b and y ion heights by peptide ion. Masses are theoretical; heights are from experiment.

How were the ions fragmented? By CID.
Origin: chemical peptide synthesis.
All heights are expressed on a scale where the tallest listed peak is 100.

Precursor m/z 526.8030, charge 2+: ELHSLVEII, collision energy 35
461.256 (100) b8++
808.420 (68) b7
245.186 (36) y2
921.504 (35) b8
679.377 (17) b6
404.714 (11) b7++
374.229 (10) y3
405.740 (5) y7++
580.309 (5) b5
473.297 (4) y4
243.134 (4) b2
810.472 (3) y7
467.225 (2) b4
380.193 (2) b3
673.413 (1) y6
340.192 (1) b6++
586.381 (1) y5
923.556 (1) y8
234.116 (1) b4++

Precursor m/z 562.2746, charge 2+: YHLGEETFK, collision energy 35
301.130 (100) b2
823.420 (66) y7
414.214 (56) b3
710.336 (36) y6
480.743 (29) y8++
524.271 (13) y4
415.688 (13) b7++
600.278 (12) b5
977.436 (10) b8
294.181 (9) y2
729.320 (6) b6
960.479 (6) y8
395.229 (5) y3
412.213 (4) y7++
327.161 (4) y5++
653.314 (3) y5
489.222 (3) b8++
236.121 (1) b4++
830.368 (1) b7
365.164 (1) b6++
300.642 (1) b5++

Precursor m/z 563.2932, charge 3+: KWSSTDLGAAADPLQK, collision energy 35
707.354 (100) b14++
771.383 (18) b15++
671.372 (15) y6
549.793 (14) y11++
544.772 (14) b11++
509.254 (11) b10++
600.317 (10) y12++
600.335 (10) y5
602.286 (9) b12++
742.409 (6) y7
485.308 (6) y4
473.735 (5) b9++
371.708 (4) y7++
818.404 (3) b7
946.463 (3) b9
407.227 (2) y8++
875.426 (2) b8
435.738 (2) y9++
275.171 (2) y2
438.217 (1) b8++
705.320 (1) b6
492.280 (1) y10++
870.468 (1) y9
813.446 (1) y8
780.389 (1) y15++
643.833 (1) y13++
687.349 (1) y14++
590.293 (1) b5
489.246 (1) b4
650.812 (1) b13++
1017.500 (1) b10
243.158 (1) y4++
336.190 (1) y6++
388.255 (1) y3
409.706 (1) b7++
402.214 (1) b3
1203.564 (1) b12
315.182 (1) b2
353.164 (1) b6++
245.126 (1) b4++
983.552 (1) y10
1413.701 (1) b14
1088.537 (1) b11
1286.659 (1) y13
1098.579 (1) y11
158.094 (1) b2++
1199.627 (1) y12

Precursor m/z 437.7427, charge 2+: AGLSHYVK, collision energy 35
633.336 (100) y5
402.224 (94) y7++
728.373 (76) b7
373.713 (75) y6++
409.245 (34) y3
546.303 (33) y4
629.304 (26) b6
746.420 (25) y6
147.113 (20) y1
466.241 (17) b5
246.181 (16) y2
317.171 (13) y5++
364.690 (13) b7++
129.066 (12) b2
242.150 (12) b3
803.441 (7) y7
329.182 (7) b4
273.655 (5) y4++
315.156 (3) b6++
233.624 (1) b5++

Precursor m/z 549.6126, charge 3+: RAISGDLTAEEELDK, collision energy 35
762.352 (100) y6
407.725 (92) b8++
693.349 (68) b13++
833.389 (61) y7
467.722 (55) y8++
633.309 (47) y5
417.198 (43) y7++
713.394 (43) b7
750.862 (42) b14++
600.310 (36) b6
507.764 (35) b10++
443.243 (35) b9++
262.140 (25) y2
814.442 (25) b8
504.266 (24) y4
636.807 (20) b12++
357.201 (17) b7++
934.436 (16) y8
710.346 (16) y13++
375.224 (14) y3
524.264 (13) y9++
572.286 (12) b11++
485.283 (9) b5
885.479 (7) b9
428.262 (7) b4
381.679 (7) y6++
610.288 (6) y11++
745.865 (6) y14++
341.230 (6) b3
653.804 (4) y12++
581.777 (2) y10++
228.146 (2) b2
243.145 (2) b5++
1014.521 (2) b10
317.158 (1) y5++
171.118 (1) b3++
1272.607 (1) b12
1047.520 (1) y9
214.634 (1) b4++
1143.564 (1) b11
188.116 (1) y3++

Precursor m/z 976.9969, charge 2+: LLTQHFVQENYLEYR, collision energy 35
1213.585 (100) y9
1114.516 (91) y8
1360.653 (86) y10
863.913 (65) y13++
740.409 (52) b6
749.360 (47) y11++
839.477 (45) b7
1497.712 (41) y11
857.415 (36) y6
986.458 (34) y7
1096.579 (31) b9
967.536 (29) b8
580.309 (25) y4
743.372 (23) y5
338.182 (22) y2
593.341 (22) b5
1615.812 (17) b13
467.225 (15) y3
1486.769 (14) b12
1210.621 (11) b10
1373.685 (8) b11
1778.875 (7) b14
1625.771 (4) y12
456.282 (3) b4
813.389 (3) y12++
1726.818 (1) y13
808.409 (1) b13++
328.223 (1) b3
687.346 (1) b11++
557.762 (1) y8++

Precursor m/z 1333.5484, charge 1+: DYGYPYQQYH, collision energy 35
835.373 (100) y6
998.437 (31) y7
1055.458 (17) y8
1218.521 (17) y9
1015.416 (12) b8
738.321 (11) y5
1178.479 (11) b9
575.257 (8) y4
887.357 (7) b7
447.199 (5) y3
499.182 (3) b4
759.298 (2) b6
596.235 (1) b5

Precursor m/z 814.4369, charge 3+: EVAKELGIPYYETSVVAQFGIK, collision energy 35
840.430 (100) b15++
840.483 (100) b8
762.451 (92) y7
801.414 (77) y14++
663.382 (60) y6
1091.557 (40) b20++
861.519 (37) y8
889.964 (34) b16++
592.345 (31) y5
948.551 (25) y9
464.287 (24) y4
1049.599 (22) y10
989.512 (21) b18++
1063.046 (21) b19++
925.483 (18) b17++
1100.599 (15) b10
790.896 (14) b14++
747.380 (13) b13++
671.356 (10) y12++
1107.096 (9) y20++
1178.642 (9) y11
1007.530 (8) y18++
632.335 (8) b11++
886.467 (7) y16++
727.398 (7) b7
752.888 (6) y13++
525.303 (6) y10++
1156.630 (6) y21++
317.218 (5) y3
670.377 (5) b6
428.250 (5) b4
469.271 (4) b9++
1071.578 (4) y19++
260.197 (4) y2
1263.662 (3) b11
557.293 (3) b5
857.956 (2) y15++
431.263 (2) y8++
1392.705 (2) b12
364.203 (2) b7++
332.195 (2) y6++
1341.705 (1) y12
300.155 (1) b3
1679.853 (1) b15
1504.768 (1) y13
1778.921 (1) b16
279.150 (1) b5++

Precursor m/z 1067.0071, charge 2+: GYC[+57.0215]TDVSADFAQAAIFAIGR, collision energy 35
1437.749 (100) y14
563.330 (58) y5
1279.679 (57) y12
1017.584 (47) y10
946.547 (45) y9
1350.716 (43) y13
818.488 (38) y8
676.414 (38) y6
747.451 (37) y7
1164.652 (32) y11
1570.684 (30) b15
1901.874 (24) b18
696.266 (21) b6
1386.563 (18) b13
1536.817 (16) y15
416.262 (16) y4
1457.600 (16) b14
1116.430 (15) b10
1315.526 (15) b12
1187.467 (13) b11
1717.753 (13) b16
969.362 (13) b9
854.335 (10) b8
1788.790 (9) b17
783.298 (9) b7
1651.844 (9) y16
345.224 (7) y3
597.197 (7) b5
1752.891 (6) y17
956.965 (5) y18++
1038.496 (5) y19++
381.123 (4) b3
1958.895 (4) b19
826.426 (3) y16++
719.378 (3) y14++
482.170 (3) b4
640.343 (2) y12++
509.296 (2) y10++
768.912 (1) y15++
1912.922 (1) y18